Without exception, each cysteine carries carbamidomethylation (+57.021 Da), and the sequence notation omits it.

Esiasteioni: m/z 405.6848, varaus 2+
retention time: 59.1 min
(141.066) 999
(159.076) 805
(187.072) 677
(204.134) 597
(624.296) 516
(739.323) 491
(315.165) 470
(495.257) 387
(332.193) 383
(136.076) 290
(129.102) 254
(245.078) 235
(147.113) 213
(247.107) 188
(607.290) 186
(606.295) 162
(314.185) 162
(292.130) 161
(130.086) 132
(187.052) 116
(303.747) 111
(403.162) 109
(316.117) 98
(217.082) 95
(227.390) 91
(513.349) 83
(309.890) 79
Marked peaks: 147.11 = y1 +K | 204.13 = y2 +G | 332.19 = y3 +Q | 495.26 = y4 +Y | 624.30 = y5 +E | 739.32 = y6 +D | 187.07 = b2 +AD | 316.12 = b3 +E | 129.10 = y1-18 | 130.09 = y1-17 | 314.19 = y3-18 | 315.17 = y3-17 | 606.30 = y5-18 | 159.08 = a2 | 217.08 = internal-DE-28 | 245.08 = internal-DE | 292.13 = internal-YQ | 136.08 = imm. Y
Putative IDs: {"ADEYQGK": "confident, 99%"}
Calculated mass: 809.3555 Da
Precursor mass error: -0.6 ppm
Cleavages seen: 6 of 6
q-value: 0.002
From protein: Thioredoxin 1 (trxA, P0AA27)
Location: 47-53
Species: Escherichia coli
Order taken from the database: none

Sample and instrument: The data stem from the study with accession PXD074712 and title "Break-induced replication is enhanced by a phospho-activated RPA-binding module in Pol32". Species in the dataset: Escherichia coli and Saccharomyces cerevisiae. Recorded for this sample: material: recombinant Trx-Pol32 RBM (aa 248-264) fusion protein expressed in E. coli; treatment: in vitro kinase reaction with TAP-tagged Cdc7. The digesting enzyme was trypsin. The spectra come from Orbitrap Exploris 480, and fragmentation was by HCD.